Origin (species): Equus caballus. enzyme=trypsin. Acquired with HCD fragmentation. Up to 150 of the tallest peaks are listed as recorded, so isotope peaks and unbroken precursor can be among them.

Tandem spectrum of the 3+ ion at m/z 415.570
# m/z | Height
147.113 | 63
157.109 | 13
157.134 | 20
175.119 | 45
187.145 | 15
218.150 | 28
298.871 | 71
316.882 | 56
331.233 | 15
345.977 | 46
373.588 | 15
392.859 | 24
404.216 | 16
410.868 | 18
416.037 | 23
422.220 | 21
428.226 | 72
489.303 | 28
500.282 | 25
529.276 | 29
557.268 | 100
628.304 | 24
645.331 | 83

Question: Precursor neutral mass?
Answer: Take the m/z, subtract 1.00728, multiply what remains by 3, and you get 1243.688 Da.

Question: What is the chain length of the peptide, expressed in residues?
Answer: It contains 12 residues.

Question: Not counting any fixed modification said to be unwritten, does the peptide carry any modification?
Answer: Negative.

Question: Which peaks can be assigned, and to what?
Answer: 147.113 is y1, 218.150 is y2, 331.233 is y3, 489.303 is y5, 428.226 is b4, 557.268 is b5, 628.304 is b6, 422.220 is b8++, 500.282 is y10-H2O++, 529.276 is a5

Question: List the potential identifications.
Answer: RAAEEAKSAIAK, very strong, 99%

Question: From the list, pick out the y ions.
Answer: y1, y2, y3 and y5.

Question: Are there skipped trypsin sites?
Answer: missed=2; after R1 and K7.

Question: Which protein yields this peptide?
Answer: Radixin (RDX, A0A3Q2HBH2), residues 394 to 405.

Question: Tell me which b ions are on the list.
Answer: b4, b5, b6 and b8.